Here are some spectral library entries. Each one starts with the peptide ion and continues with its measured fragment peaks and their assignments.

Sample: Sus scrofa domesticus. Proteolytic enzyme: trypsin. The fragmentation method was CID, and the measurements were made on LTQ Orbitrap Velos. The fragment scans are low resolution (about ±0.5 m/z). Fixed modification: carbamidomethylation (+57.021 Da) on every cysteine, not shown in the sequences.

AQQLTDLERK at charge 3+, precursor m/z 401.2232
147.16   1
166.04   7
172.20   2
175.17   3
182.99   19 <b2-NH3>
184.11   1
200.04   23 <b2>
201.14   2
242.33   2
262.92   2
268.89   2
273.37   28 <y4(2+)>
293.55   2
303.36   3 <y2>
304.42   1
311.25   1
317.11   1
328.28   3 <b3>
330.73   2
333.02   3
348.34   2
353.31   1
371.71   6
372.40   3
375.81   3
376.67   2
404.82   2
407.10   3
431.88   5
432.53   4
435.61   4
438.09   19 <y7(2+)>
441.35   3
448.65   3
454.47   2
458.39   4
463.29   2
464.90   1
470.87   2
474.34   2
484.37   3
493.07   45 <y8-H2O(2+)>
493.86   16
499.36   2
501.96   100 <y8(2+)>
502.91   5
503.58   2
507.15   3
515.43   4
516.60   2
526.32   2
542.49   2 <b5>
545.33   3 <y4>
548.61   5
557.46   27
566.05   10 <y9(2+)>
572.94   5
606.69   4
622.31   2
640.57   3
661.53   2
700.42   2
717.37   2
857.69   2
Certainty: 0.99

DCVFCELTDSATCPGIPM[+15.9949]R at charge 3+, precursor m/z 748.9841
228.08   10
255.21   8
256.11   6
276.19   6 <b2>
284.17   18
326.38   10
327.27   16
355.37   50
375.47   22 <b3>
382.77   7
403.43   6
416.39   10
419.21   80 <y3>
420.16   8 <y3 M+1>
472.32   10
474.28   8 <y8(2+)>
507.33   7
519.49   12
532.45   8 <y4>
544.18   10
546.68   6
589.60   7 <y5>
608.51   11
614.32   13 <b10(2+)>
619.23   6
624.39   7
641.18   5 <b11-H2O(2+)>
657.03   6
686.48   53 <y6>
687.46   7 <y6 M+1>
689.42   8
690.48   8
753.36   6
757.42   8
776.57   12
802.44   10
834.52   9
848.89   12
854.00   7
855.09   9
871.81   13
873.58   6
900.41   21
901.80   13
905.10   14 <b16-H2O(2+)>
908.95   6
914.07   100 <b16(2+)>
914.80   8
924.57   34 <b7>
927.24   59 <y16-H2O(2+)>
947.59   28 <y8>
976.48   19
980.71   7
1025.65   9 <b8>
1058.65   9
1079.87   9
1150.74   6
1298.94   11
1299.73   7
1452.63   13
1559.91   15 <b13>
1683.19   7
1714.75   13
1872.10   23
Certainty: 0.99